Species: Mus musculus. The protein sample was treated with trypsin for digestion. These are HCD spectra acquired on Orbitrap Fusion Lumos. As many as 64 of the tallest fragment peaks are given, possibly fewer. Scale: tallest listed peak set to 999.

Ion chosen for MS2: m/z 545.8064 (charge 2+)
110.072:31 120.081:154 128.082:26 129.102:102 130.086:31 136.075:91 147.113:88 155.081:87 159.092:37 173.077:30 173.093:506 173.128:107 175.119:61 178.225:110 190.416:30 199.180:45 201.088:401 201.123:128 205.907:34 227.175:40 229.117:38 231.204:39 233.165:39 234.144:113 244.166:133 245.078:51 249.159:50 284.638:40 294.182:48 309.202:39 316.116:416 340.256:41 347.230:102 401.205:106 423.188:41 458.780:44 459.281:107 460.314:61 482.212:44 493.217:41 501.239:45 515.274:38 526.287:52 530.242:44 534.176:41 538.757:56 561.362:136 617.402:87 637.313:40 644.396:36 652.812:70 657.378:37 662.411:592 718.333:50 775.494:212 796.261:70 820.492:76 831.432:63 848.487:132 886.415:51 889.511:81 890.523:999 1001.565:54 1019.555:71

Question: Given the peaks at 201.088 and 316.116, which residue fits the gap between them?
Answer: Observed difference: 115.028. Matching residue: aspartate (D). Residue mass: 115.027.

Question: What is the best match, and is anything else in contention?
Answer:
- AEDITTILSK (very high, 99%)

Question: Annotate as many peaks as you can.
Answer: y1-H2O at 129.102; y1-NH3 at 130.086; y1 at 147.113; a2 at 173.093; int. LS-CO at 173.128; int. IL-CO at 199.180; b2 at 201.088; int. LS at 201.123; int. IL at 227.175; int. DI at 229.117; y2 at 234.144; int. ED at 245.078; b3 at 316.116; y3 at 347.230; y4 at 460.314; b5 at 530.242; y5 at 561.362; y6-H2O at 644.396; y6 at 662.411; y7 at 775.494; y8 at 890.523; y9 at 1019.555

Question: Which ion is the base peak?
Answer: The ion at m/z 890.523 is y8, corresponding to the last 8 residues (DITTILSK), charge 1+.

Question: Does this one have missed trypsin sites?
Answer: No, none.

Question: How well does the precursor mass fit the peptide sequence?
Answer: The deviation from the calculated m/z of 545.8032 is +5.9 ppm.